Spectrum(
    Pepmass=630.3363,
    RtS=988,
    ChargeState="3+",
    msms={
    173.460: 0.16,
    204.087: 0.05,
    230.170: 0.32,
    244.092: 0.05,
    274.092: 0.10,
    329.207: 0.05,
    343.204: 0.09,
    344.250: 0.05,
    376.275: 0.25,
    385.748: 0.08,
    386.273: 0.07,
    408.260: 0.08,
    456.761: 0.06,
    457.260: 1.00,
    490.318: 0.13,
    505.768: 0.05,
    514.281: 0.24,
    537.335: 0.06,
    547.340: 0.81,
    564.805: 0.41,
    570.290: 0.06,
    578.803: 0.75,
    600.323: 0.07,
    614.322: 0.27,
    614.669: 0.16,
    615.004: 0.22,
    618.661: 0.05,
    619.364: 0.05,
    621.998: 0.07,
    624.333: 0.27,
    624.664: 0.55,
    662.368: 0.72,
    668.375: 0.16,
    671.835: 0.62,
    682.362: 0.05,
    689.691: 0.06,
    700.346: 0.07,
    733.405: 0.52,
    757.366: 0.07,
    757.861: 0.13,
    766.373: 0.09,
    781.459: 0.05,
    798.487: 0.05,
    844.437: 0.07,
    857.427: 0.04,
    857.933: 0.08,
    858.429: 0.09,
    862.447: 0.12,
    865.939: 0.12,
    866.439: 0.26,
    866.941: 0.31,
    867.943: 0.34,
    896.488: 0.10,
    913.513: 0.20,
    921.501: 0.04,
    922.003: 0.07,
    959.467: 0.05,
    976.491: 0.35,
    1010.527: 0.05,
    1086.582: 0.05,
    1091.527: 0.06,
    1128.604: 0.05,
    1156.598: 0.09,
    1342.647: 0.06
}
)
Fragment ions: y1 +K[TMT6plex] at 376.275, y2 +N at 490.318, y3 +G at 547.340, y4 +D at 662.368, y5 +A at 733.405, y6 +E at 862.447, y7 +N at 976.491, y8 +D at 1091.527, b1 +[TMT6plex]-R at 386.273, b4++ +PAM at 343.204, b5 +L at 798.487, b6 +D at 913.513, b6++ at 457.260, b7++ +N at 514.281, b8 +E at 1156.598, b8++ at 578.803, b9++ +A at 614.322, b10++ +D at 671.835, b11++ +G at 700.346, b12++ +N at 757.366, y6-H2O at 844.437, y7-NH3 at 959.467, b3-NH3 at 537.335, b4-NH3 at 668.375, b5-NH3 at 781.459, b6-NH3 at 896.488, b7-NH3 at 1010.527, b7-NH3++ at 505.768, b8-NH3++ at 570.290, a8 at 1128.604, precursor-H2O+++ at 624.333, precursor-NH3+++ at 624.664, internal NE at 244.092, whole tag at 230.170
Best hit: [TMT6plex]-RPAMLDNEADGNK[TMT6plex]
How sure: almost certain, 99%
Other candidates: none
Molecular formula: C73[13C]8H135N21[15N]2O26S; Precursor mass error: -0.4 ppm; Backbone bonds with an ion: 10 of 12; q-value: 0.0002; Measured neutral mass: 1887.987 Da; Order not fixed by the main ion series: P2-M4

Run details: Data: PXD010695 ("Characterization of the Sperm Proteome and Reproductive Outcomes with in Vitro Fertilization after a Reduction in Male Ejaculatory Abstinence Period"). The analysed material came from Homo sapiens. Recorded for this sample: material: sperm from semen; clinical group: normal. Protease: trypsin. Acquired on Orbitrap Fusion with HCD.